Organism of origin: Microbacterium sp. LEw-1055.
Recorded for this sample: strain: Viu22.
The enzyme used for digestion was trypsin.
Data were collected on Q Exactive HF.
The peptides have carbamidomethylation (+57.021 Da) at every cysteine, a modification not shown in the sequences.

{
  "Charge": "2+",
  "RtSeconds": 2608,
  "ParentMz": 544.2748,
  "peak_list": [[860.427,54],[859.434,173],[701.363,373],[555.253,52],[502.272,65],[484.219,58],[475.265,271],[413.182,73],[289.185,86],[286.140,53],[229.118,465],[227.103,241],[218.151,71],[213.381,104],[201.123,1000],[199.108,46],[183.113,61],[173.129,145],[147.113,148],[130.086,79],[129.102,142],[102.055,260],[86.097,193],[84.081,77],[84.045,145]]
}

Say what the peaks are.
y1 = 147.113, y2 = 218.151, y3 = 289.185, y4 = 475.265, y6 = 701.363, y8 = 859.434, b2 = 229.118, b3 = 286.140, y1-H2O = 129.102, y1-NH3 = 130.086, a2 = 201.123, internal-TP = 199.108, internal-PE = 227.103, internal-PEW = 413.182, internal-PEWA = 484.219, internal-PEWAA = 555.253, E-H2O immonium = 84.045, K-NH3 immonium = 84.081, E immonium = 102.055

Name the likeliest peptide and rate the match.
VEGTPEWAAK
Conf.: secure